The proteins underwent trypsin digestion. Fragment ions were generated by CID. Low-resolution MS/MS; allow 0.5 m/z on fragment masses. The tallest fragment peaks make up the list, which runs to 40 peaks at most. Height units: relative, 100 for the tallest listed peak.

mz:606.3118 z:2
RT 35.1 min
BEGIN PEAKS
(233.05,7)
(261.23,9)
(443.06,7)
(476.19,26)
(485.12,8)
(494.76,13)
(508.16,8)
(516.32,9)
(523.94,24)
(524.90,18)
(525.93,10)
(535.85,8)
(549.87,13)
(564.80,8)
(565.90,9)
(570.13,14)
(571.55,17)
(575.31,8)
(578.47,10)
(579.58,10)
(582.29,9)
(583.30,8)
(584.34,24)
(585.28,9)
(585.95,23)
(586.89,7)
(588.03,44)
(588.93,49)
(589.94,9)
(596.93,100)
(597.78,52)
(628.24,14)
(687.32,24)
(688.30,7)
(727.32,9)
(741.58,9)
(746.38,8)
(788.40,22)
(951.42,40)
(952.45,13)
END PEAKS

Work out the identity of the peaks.
516.32 -> y5, 687.32 -> y7, 788.40 -> y8, 951.42 -> y9, 476.19 -> y9^2+, 549.87 -> y10^2+, 261.23 -> b2, 582.29 -> b5, 233.05 -> a2, 596.93 -> precursor-18^2+, 688.30 -> y7 iso1, 952.45 -> y9 iso1

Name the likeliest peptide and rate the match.
IFYTGNGNVAR
Match confidence: confident

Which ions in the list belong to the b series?
b2 and b5.